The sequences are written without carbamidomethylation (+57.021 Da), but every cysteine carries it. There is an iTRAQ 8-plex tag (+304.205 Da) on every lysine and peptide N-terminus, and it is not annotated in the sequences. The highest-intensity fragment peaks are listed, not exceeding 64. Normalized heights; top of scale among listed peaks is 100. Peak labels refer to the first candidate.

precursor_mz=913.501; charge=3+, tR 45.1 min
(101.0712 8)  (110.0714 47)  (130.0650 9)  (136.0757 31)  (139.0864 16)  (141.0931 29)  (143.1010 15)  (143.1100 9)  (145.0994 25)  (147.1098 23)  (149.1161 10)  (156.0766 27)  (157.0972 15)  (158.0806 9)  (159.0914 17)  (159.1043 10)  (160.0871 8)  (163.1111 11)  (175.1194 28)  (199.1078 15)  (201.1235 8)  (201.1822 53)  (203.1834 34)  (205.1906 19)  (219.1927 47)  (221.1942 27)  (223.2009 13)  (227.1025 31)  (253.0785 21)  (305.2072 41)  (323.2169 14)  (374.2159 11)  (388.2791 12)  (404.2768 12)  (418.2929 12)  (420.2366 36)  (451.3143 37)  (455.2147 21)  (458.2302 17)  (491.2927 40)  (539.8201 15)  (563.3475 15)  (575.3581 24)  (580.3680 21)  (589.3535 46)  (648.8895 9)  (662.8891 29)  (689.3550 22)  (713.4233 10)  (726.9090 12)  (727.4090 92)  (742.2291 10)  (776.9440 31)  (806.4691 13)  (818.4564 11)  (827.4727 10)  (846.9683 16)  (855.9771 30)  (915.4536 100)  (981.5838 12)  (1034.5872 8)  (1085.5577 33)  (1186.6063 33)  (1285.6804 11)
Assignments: 175.12 = y1 +R | 374.22 = y3 +QA | 689.36 = y6 +SVE | 915.45 = y8 +PE | 458.23 = y8^2 | 1085.56 = y10 +GL | 1186.61 = y11 +T | 1285.68 = y12 +V | 420.24 = b1 +D | 981.58 = b3 +KE | 491.29 = b3^2 | 539.82 = b4^2 +P | 589.35 = b5^2 +V | 662.89 = b6^2 +F | 727.41 = b7^2 +E | 776.94 = b8^2 +V | 827.47 = b9^2 +T | 855.98 = b10^2 +G | 818.46 = b9-18^2 | 846.97 = b10-18^2 | 199.11 = internal EP-28 | 201.12 = internal VT | 227.10 = internal EP | 101.07 = Q immonium
Suggested sequence: DKEPVFEVTGLPESVEQAR (prob. 0.99)
Modified residues: only the fixed ones; Elemental formula: C107[13C]14H196N30[15N]2O39; Monoisotopic mass: 2737.4748 Da; Share of listed intensity explained: 46%; Protein: RNA-binding protein MEX3B (C7M84_000024, A0A3R7MFK3); Observed mass: 2737.481 Da

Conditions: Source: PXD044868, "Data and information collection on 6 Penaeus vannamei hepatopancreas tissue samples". The sample comes from Penaeus vannamei. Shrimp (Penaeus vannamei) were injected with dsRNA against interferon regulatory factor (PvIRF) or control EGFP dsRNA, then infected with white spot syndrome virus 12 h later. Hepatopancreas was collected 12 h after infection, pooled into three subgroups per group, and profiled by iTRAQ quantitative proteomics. Experimental condition: material: hepatopancreas; treatment: white spot syndrome virus infection; time: 12 h post infection. For digestion, trypsin was used. Which instrument? Q Exactive HF.